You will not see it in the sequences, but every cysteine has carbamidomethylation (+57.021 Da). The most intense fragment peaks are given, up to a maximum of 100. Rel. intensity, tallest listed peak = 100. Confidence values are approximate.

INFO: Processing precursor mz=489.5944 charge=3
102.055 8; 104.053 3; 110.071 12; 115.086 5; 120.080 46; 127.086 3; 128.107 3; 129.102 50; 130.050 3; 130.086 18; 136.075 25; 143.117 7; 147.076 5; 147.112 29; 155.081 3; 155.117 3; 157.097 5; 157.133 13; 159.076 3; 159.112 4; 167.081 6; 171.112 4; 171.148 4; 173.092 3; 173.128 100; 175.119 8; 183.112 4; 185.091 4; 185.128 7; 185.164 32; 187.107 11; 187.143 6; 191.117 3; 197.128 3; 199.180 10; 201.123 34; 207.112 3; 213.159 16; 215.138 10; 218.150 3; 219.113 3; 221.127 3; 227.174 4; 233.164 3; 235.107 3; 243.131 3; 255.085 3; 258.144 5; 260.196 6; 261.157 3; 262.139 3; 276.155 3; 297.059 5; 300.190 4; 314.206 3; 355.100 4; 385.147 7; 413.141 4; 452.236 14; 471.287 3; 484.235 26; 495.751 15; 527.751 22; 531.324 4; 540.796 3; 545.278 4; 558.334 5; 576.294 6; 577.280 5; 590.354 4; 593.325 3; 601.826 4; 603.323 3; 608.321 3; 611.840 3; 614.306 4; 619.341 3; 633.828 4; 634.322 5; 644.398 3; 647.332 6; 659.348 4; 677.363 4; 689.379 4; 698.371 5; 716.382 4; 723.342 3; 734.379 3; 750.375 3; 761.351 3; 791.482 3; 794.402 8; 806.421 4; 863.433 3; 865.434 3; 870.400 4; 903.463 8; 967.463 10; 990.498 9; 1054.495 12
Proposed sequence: TVLVSPFDRSAM(ox)K 50%; alternatively TVIVSPFDRSAM(ox)K 50%
Peak assignments under the best match: 147.11 y1, 608.32 y5, 723.34 y6, 967.46 y8, 484.24 y8^2+, 1054.50 y9, 527.75 y9^2+, 577.28 y10^2+, 633.83 y11^2+, 201.12 b2, 314.21 b3, 129.10 y1-H2O, 130.09 y1-NH3, 659.35 y6-CH4SO, 903.46 y8-CH4SO, 452.24 y8-CH4SO^2+, 990.50 y9-CH4SO, 495.75 y9-CH4SO^2+, 601.83 y11-CH4SO^2+, 183.11 b2-H2O, 173.13 a2, 300.19 LVS internal, 104.05 imm(M), 120.08 imm(F)

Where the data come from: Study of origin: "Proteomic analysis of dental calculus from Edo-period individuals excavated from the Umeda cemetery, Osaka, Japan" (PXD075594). Sample conditions: organism: Homo sapiens; material: dental calculus (archaeological). For digestion, trypsin was used. Instrument: Q Exactive Plus (fragmentation by HCD).